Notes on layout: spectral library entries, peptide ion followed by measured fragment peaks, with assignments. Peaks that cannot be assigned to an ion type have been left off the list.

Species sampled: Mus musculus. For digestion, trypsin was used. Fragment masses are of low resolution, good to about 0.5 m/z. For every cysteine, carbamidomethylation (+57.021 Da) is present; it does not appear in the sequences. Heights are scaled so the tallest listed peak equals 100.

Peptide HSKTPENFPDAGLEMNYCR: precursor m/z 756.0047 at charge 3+
175.09   14% = y1
225.07   18% = b2
426.19   14% = a4
454.14   18% = b4
471.05   18% = b8(2+)
498.13   13% = y3
577.72   15% = b10(2+)
612.20   18% = y4
663.20   12% = y11(2+) or b6-NH3
743.24   46% = y5
744.28   13% = y5 iso1
872.29   75% = y6
873.32   32% = y6 iso1
923.34   19% = b8-H2O
924.45   12% = b8-H2O iso1
941.41   20% = b8
942.44   12% = b8 iso1
985.39   22% = y7
1042.50   66% = y8
1043.41   30% = y8 iso1
1113.45   46% = y9
1114.51   39% = y9 iso1
1228.51   41% = y10
1229.57   32% = y10 iso1
1325.58   100% = y11
1326.55   66% = y11 iso1
Conf.: almost certain, 99%

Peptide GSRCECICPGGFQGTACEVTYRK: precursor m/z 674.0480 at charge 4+
375.56   35% = b6(2+)
567.25   35% = y4
590.24   38% = b5
722.26   25% = a6
750.24   87% = b6
751.18   44% = b6 iso1
787.87   24% = y14(2+)
835.83   100% = y15(2+)
863.35   55% = b7
955.50   33% = y7
972.45   34% = y17(2+)
1023.43   24% = b8
1026.54   23% = y8
1184.61   72% = y10
1185.63   42% = y10 iso1
1312.58   28% = y11
Conf.: almost certain, 99%